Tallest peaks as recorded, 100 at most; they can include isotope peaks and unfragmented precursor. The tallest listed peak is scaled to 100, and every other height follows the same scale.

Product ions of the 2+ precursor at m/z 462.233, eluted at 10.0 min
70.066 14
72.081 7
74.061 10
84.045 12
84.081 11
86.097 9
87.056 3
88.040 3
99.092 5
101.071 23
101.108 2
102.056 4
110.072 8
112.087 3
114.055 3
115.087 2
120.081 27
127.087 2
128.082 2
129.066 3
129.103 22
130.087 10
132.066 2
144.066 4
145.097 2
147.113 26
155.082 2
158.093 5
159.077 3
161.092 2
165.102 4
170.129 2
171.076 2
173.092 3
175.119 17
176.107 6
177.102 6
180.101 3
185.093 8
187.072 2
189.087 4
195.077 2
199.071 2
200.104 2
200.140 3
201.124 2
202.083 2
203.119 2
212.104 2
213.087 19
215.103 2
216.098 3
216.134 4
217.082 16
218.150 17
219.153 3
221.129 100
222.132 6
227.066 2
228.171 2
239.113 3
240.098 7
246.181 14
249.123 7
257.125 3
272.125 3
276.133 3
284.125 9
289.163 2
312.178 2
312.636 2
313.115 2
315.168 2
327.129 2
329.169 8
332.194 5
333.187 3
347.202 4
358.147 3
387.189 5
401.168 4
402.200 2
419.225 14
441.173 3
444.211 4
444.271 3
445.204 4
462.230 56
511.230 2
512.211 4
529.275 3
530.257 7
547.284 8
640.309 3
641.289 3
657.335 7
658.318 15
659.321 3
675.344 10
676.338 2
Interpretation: TFQQSNAK
How sure: 99%
Could also be: nothing close
Modified residues: none; Elemental formula: C39H62N12O14; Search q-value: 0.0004; Protein: Thioredoxin domain-containing protein (txdc-12.1, Q9NA78); Location: 74-81; Species: Caenorhabditis elegans; Measured neutral mass: 922.451 Da; Stretches of unproven order: T1-F2
Peak identities: a2 (221.129), parent++ (462.230), immonium F (120.081), y1 (147.113), immonium Q (101.071), y1-H2O (129.103), y2 (218.150), y6-NH3 (658.318), y4 (419.225), immonium Q-NH3 (84.045), immonium K-NH3 (84.081), a1 (74.061), y1-NH3 (130.087), y6 (675.344), y5 (547.284), y6-H2O++ (329.169), y6-H2O (657.335), y5-NH3 (530.257), b2 (249.123), a2 isotope (222.132), y3 (332.194), FQ internal (276.133), y5-H2O (529.275), immonium N (87.056), y2-H2O (200.140), y2 isotope (219.153), QQ internal (257.125), QS internal (216.098), y6-NH3 isotope (659.321), SN internal (202.083), y2-NH3 (201.124), y4-NH3 (402.200), y3-NH3 (315.168), immonium K (101.108)

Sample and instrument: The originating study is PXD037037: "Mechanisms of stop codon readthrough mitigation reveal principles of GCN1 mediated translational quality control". The study's record names Caenorhabditis elegans and Homo sapiens. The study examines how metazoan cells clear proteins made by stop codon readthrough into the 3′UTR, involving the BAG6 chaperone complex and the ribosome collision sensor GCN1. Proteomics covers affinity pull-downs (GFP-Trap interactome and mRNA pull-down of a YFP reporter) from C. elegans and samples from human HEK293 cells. The peptides come from proteins digested with trypsin. Tandem mass spectra were obtained on Q Exactive HF by means of HCD fragmentation.